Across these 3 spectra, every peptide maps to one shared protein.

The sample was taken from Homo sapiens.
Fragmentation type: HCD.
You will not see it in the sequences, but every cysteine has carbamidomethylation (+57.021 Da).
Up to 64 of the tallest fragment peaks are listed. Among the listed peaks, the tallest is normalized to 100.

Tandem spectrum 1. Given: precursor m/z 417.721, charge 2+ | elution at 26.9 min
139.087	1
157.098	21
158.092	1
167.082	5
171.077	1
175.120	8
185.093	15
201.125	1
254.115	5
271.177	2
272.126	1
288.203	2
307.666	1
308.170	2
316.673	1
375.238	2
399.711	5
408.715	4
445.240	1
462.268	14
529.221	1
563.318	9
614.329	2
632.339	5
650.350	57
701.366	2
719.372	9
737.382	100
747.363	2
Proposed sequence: PSSTSSLR
Confidence: 99%
Peak assignments: y1 = 175.120 | y2 = 288.203 | y3 = 375.238 | y4 = 462.268 | y5 = 563.318 | y6 = 650.350 | y7 = 737.382 | b2 = 185.093 | b3 = 272.126 | y1-NH3 = 158.092 | y2-NH3 = 271.177 | y4-NH3 = 445.240 | y6-H2O = 632.339 | y6-H2O++ = 316.673 | y7-H2O = 719.372 | b2-H2O = 167.082 | b3-H2O = 254.115 | a2 = 157.098 | p-H2O++ = 408.715 | int(SL) = 201.125

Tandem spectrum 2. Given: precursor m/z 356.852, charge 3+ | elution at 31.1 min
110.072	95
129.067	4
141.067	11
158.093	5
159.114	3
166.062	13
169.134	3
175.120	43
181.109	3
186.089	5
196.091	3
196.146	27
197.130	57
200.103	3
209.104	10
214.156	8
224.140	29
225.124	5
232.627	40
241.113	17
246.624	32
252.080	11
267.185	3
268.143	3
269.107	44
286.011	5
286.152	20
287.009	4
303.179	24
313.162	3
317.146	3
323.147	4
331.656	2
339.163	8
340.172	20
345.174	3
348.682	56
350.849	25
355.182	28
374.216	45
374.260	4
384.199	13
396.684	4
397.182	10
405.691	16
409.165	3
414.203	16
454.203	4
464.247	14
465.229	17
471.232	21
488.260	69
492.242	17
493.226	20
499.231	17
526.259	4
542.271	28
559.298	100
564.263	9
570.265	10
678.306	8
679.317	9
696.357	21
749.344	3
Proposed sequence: QLMHANAQR
Confidence: 99%
Peak assignments: y1 = 175.120 | y2 = 303.179 | y3 = 374.216 | y4 = 488.260 | y5 = 559.298 | y6 = 696.357 | y6++ = 348.682 | y7++ = 414.203 | y1-NH3 = 158.093 | y2-NH3 = 286.152 | y4-NH3 = 471.232 | y5-NH3 = 542.271 | y6-NH3++ = 340.172 | y7-NH3++ = 405.691 | b2-H2O = 224.140 | b2-NH3 = 225.124 | b3-H2O = 355.182 | b4-H2O = 492.242 | b4-NH3 = 493.226 | b4-H2O++ = 246.624 | b5-NH3 = 564.263 | b6-NH3 = 678.306 | b6-H2O++ = 339.163 | b7-NH3 = 749.344 | a2 = 214.156 | p-H2O+++ = 350.849 | int(HA-CO) = 181.109 | int(AN) = 186.089 | int(AQ) = 200.103 | int(HA) = 209.104 | int(MH-CO) = 241.113 | int(MH) = 269.107 | int(HAN) = 323.147 | H immonium = 110.072

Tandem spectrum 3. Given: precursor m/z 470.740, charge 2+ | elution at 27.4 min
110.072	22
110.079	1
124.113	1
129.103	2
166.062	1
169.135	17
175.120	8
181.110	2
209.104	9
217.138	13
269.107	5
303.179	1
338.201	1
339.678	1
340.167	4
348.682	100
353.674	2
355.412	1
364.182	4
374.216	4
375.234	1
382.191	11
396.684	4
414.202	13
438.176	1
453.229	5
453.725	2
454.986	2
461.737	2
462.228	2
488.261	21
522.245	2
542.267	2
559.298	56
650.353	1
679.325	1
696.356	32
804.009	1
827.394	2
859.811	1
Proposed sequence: LMHANAQR
Confidence: 90%
Peak assignments: y1 = 175.120 | y2 = 303.179 | y3 = 374.216 | y4 = 488.261 | y5 = 559.298 | y6 = 696.356 | y6++ = 348.682 | y7 = 827.394 | y7++ = 414.202 | b3 = 382.191 | b4 = 453.229 | y5-NH3 = 542.267 | y6-NH3 = 679.325 | y6-NH3++ = 340.167 | b3-H2O = 364.182 | a2 = 217.138 | p-H2O++ = 461.737 | p-NH3++ = 462.228 | int(HA-CO) = 181.110 | int(HA) = 209.104 | int(MH) = 269.107 | H immonium = 110.072

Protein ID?
Gamma-interferon-inducible lysosomal thiol reductase (IFI30, P13284).

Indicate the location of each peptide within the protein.
QLMHANAQR (186-194), LMHANAQR (187-194), PSSTSSLR (238-245).

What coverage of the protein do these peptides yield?
7% (17 of 250 residues).